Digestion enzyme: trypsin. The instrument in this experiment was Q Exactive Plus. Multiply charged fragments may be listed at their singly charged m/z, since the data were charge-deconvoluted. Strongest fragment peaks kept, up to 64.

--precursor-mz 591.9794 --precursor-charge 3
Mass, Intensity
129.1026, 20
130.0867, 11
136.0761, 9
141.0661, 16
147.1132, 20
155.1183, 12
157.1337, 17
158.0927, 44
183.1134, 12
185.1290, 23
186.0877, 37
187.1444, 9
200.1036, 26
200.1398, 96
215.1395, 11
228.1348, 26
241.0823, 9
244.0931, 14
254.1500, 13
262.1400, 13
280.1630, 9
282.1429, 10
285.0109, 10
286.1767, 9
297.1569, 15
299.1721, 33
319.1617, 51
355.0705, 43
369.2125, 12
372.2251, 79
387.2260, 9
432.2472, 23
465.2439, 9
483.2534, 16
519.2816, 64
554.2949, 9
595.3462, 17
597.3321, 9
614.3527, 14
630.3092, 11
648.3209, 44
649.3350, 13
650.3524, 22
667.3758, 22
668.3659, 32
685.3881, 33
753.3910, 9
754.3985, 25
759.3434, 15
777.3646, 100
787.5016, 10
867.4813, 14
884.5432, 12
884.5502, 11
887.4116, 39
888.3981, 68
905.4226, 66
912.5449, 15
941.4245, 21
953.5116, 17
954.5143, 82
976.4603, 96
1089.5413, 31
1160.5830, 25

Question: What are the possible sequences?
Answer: NALTTLALAQEESLGDK
Confidence in the match: 99%

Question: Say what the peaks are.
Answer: 129.1026 = y1-H2O+, 130.0867 = y1-NH3+, 147.1132 = y1+, 157.1337 = int. AL-CO, 158.0927 = a2+, 185.1290 = int. AL, 186.0877 = b2+, 187.1444 = int. LT-CO, 200.1036 = int. AQ, 215.1395 = int. LT, 262.1400 = y2+, 282.1429 = b3-NH3+, 286.1767 = int. ALT, 299.1721 = b3+, 319.1617 = y3+, 387.2260 = int. ALTT, 432.2472 = y4+, 483.2534 = b5-H2O+, 519.2816 = y5+, 614.3527 = b6+, 630.3092 = y6-H2O+, 648.3209 = y6+, 649.3350 = y6+ M+1, 667.3758 = b7-H2O+, 668.3659 = b7-NH3+, 685.3881 = b7+, 777.3646 = y7+, 887.4116 = y8-H2O+, 888.3981 = y8-NH3+, 905.4226 = y8+, 976.4603 = y9+, 1089.5413 = y10+, 1160.5830 = y11+